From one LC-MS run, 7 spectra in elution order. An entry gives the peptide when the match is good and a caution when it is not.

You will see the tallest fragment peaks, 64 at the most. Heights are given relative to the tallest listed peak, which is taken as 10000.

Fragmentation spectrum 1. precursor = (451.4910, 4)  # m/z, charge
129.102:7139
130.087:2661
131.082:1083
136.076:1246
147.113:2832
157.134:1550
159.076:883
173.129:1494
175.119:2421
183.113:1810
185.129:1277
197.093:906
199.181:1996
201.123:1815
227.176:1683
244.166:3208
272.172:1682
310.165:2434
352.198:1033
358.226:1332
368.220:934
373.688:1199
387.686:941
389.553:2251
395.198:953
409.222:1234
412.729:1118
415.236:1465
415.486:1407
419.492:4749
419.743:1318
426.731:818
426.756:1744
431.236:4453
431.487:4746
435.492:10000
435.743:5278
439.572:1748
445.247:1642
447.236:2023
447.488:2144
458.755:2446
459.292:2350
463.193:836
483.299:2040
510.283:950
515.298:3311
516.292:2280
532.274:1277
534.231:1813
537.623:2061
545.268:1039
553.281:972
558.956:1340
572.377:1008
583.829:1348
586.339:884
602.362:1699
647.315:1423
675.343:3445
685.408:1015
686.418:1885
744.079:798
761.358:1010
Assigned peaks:
147.113 y1
131.082 y3²⁺
409.222 y8²⁺
458.755 y9²⁺
515.298 y10²⁺
583.829 y11²⁺
389.553 y11³⁺
558.956 y15³⁺
387.686 b6²⁺
129.102 y1-H2O
130.087 y1-NH3
426.756 y9-CH4SO²⁺
483.299 y10-CH4SO²⁺
435.492 parent-CH4SO⁴⁺
447.236 parent-NH3⁴⁺
435.743 parent-CH4SO⁴⁺ M+1
447.488 parent-NH3⁴⁺ M+1
Call: KMM(+31.99)LTHLVVRPGM(+15.99)GGK
Estimated probability: 25%
Close rivals: KM(+31.99)MLTHLVVRPGM(+15.99)GGK [15%]

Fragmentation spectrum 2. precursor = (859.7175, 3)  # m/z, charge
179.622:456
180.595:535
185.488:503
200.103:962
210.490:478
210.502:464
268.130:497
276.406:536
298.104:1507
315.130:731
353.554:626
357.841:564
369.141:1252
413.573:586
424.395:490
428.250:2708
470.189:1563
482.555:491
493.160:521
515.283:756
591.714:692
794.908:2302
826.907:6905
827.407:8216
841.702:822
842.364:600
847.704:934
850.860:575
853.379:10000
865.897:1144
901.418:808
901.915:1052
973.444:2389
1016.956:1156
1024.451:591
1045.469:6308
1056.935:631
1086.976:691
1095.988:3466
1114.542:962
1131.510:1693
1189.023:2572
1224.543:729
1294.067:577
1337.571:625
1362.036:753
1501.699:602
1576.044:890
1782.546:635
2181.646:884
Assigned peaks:
428.250 y4
515.283 y5
865.897 y17²⁺
901.418 y18²⁺
973.444 y20²⁺
1016.956 y21²⁺
1045.469 y22²⁺
1095.988 y23²⁺
1131.510 y24²⁺
1189.023 y25²⁺
1224.543 y26²⁺
200.103 b2
315.130 b3
298.104 b3-NH3
369.141 b4-NH3
470.189 b5-NH3
853.379 parent-H2O³⁺
901.915 y18²⁺ M+1
Call: QADATGSGSASGSDRDPDADVTSPPSK picked at isotope +1
Estimated probability: 90%
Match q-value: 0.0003; Protein: Golgi microtubule-associated protein, isoform D (Gmap, A0A4D6K5M0); Order taken from the database: G8-S9, S11-T22, P24-K27

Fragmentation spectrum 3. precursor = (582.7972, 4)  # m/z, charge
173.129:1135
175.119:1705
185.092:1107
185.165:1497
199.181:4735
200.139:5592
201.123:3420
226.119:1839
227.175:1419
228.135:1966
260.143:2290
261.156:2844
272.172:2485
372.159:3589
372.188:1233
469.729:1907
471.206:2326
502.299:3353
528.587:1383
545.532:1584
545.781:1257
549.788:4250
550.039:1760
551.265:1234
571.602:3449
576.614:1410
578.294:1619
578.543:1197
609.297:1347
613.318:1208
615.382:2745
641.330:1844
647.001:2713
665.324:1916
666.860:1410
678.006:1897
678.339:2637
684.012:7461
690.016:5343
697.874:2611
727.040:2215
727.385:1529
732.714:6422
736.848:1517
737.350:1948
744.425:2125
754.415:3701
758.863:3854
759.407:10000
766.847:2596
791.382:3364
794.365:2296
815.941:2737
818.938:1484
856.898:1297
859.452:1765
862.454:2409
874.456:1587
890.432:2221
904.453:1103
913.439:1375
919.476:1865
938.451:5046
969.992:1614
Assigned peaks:
261.156 y2
502.299 y4
615.382 y5
744.425 y6
859.452 y7
641.330 y10²⁺
697.874 y11²⁺
754.415 y12²⁺
818.938 y13²⁺
862.454 y14²⁺
919.476 y15²⁺
613.318 y15³⁺
690.016 y17³⁺
732.714 y18³⁺
549.788 y18⁴⁺
260.143 b2
528.587 b13³⁺
856.898 b14²⁺
571.602 b14³⁺
913.439 b15²⁺
609.297 b15³⁺
969.992 b16²⁺
372.188 y3-NH3
372.159 b3-NH3
578.294 parent-NH3⁴⁺
550.039 y18⁴⁺ M+1
578.543 parent-NH3⁴⁺ M+1
Call: MKETNSELLREHDELLQNK picked at isotope +1
Estimated probability: 99%
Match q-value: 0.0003; Order taken from the database: E3-T4, R10-H12, N18-K19

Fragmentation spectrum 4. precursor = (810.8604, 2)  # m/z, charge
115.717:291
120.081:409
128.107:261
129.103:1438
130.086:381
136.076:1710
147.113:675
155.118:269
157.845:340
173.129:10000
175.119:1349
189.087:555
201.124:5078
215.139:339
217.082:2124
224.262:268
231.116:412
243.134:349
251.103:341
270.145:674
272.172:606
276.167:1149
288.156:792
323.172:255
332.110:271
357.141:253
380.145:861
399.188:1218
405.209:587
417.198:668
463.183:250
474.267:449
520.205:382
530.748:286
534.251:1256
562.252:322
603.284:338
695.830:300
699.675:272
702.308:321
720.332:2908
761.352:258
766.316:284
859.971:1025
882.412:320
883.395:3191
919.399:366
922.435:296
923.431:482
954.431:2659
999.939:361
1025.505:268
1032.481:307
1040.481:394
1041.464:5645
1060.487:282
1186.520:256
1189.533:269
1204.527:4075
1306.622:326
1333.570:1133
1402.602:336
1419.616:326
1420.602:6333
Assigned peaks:
175.119 y1
276.167 y2
405.209 y3
534.251 y4
720.332 y5
883.395 y6
954.431 y7
1041.464 y8
1204.527 y9
1333.570 y10
1420.602 y11
201.124 b2
288.156 b3
417.198 b4
1186.520 y9-H2O
1402.602 y11-H2O
270.145 b3-H2O
399.188 b4-H2O
562.252 b5-H2O
173.129 a2
189.087 SE-CO internal
217.082 SE internal
251.103 YS internal
380.145 SEY internal
136.076 immonium Y
Call: TVSEYSAYWEQ(+0.98)TR
Estimated probability: 99%
Precursor mass error: -2.5 ppm; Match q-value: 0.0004; Order taken from the database: T1-V2

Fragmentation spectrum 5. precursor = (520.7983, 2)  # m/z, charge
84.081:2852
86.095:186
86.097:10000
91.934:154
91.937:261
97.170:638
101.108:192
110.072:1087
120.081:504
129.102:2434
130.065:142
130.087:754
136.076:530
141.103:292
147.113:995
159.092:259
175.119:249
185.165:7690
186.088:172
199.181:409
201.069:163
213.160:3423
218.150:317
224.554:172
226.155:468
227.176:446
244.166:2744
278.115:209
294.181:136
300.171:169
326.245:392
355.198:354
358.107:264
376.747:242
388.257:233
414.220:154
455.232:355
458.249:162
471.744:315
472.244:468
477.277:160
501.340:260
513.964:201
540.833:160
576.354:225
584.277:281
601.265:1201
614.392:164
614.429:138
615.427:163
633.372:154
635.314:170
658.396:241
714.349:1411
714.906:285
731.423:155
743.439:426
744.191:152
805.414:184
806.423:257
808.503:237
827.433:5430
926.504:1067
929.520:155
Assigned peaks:
147.113 y1
244.166 y2
601.265 y4
714.349 y5
827.433 y6
414.220 y6²⁺
926.504 y7
213.160 b2
326.245 b3
129.102 y1-H2O
130.087 y1-NH3
226.155 y2-H2O
355.198 y3-H2O
185.165 a2
199.181 LL-CO internal
227.176 LL internal
358.107 C(+125.05)E internal
455.232 LLC(+125.05) internal
584.277 LLC(+125.05)E internal
84.081 immonium K-NH3
86.097 immonium L/I
101.108 immonium K
Call: IVLLC(+125.05)EPK picked at isotope +1
Estimated probability: 99%
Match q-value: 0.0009; Order taken from the database: C5-E6

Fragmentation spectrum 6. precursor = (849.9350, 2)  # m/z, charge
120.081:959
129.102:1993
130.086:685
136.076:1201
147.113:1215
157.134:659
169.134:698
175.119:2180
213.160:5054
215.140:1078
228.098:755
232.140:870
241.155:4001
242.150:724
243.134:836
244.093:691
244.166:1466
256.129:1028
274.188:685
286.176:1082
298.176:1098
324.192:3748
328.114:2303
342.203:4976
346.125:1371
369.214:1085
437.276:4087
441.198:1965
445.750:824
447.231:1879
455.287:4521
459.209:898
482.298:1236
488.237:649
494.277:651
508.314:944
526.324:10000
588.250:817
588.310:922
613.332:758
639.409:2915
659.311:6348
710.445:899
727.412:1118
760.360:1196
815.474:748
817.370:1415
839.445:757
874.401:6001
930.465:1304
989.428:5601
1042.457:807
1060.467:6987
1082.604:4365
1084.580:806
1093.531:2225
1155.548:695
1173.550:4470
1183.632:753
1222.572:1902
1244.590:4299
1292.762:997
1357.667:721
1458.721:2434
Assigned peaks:
175.119 y1
232.140 y2
447.231 y4
659.311 y6
760.360 y7
874.401 y9
989.428 y10
1060.467 y11
1173.550 y12
1244.590 y13
1357.667 y14
1458.721 y15
241.155 b2
342.203 b3
455.287 b4
526.324 b5
639.409 b6
710.445 b7
1042.457 y11-H2O
1155.548 y12-H2O
324.192 b3-H2O
437.276 b4-H2O
508.314 b5-H2O
213.160 a2
215.140 IT internal
244.093 ADG internal
256.129 GTP internal
286.176 TIA internal
Call: (+26.02)-TITIALADGGTPDNTGR
Estimated probability: 85%
Precursor mass error: -1.8 ppm; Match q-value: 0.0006; Protein: Alanine--tRNA ligase, cytoplasmic (AlaRS, Q9VLM8); Order taken from the database: T1-I2, P12-D13, N14-T15

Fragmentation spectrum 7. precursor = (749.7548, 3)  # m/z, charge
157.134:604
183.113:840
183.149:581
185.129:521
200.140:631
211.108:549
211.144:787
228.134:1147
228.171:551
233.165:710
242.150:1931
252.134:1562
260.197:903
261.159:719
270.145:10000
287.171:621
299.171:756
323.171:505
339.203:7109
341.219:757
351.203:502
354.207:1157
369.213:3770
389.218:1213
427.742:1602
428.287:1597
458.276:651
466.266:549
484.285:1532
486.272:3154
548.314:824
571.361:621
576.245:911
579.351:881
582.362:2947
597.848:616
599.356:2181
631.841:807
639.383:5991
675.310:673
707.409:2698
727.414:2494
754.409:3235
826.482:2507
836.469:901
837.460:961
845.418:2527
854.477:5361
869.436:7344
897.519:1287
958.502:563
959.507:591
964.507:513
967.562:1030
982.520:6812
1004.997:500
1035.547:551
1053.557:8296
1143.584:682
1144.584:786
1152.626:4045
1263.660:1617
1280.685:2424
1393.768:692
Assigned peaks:
260.197 y2
428.287 y4
582.362 y6
639.383 y7
754.409 y8
869.436 y9
982.520 y10
1053.557 y11
1152.626 y12
1280.685 y13
1393.768 y14
270.145 b2
369.213 b3
466.266 b4
579.351 b5
707.409 b6
854.477 b7
967.562 b8
964.507 y10-H2O
1035.547 y11-H2O
1263.660 y13-NH3
631.841 y13-H2O²⁺
252.134 b2-H2O
351.203 b3-H2O
836.469 b7-H2O
242.150 a2
341.219 a3
826.482 a7
157.134 AL-CO internal
183.149 PL-CO internal
185.129 AL internal
200.140 QV-CO internal
211.144 PL internal
228.134 QV internal
233.165 FI-CO internal
261.159 FI internal
299.171 QVA internal
323.171 PGPA internal
339.203 PLQ internal
389.218 LQF internal
486.272 PLQF internal
599.356 PLQFI internal
727.414 PLQFIQ internal
Call: (+42.01)-LNVPLQFIQVALDDGPGPAIK
Estimated probability: 40%

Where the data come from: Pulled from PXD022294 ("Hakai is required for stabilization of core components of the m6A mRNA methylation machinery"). Source organism: Drosophila melanogaster. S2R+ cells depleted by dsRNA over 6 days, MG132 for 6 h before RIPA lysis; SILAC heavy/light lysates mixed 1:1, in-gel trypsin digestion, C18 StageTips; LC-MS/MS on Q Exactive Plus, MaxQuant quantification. Sample details: strain: S2R+; material: cells; genotype: control knockdown (lacZ dsRNA). Proteins were subjected to digestion with trypsin. Instrument: Q Exactive Plus, HCD.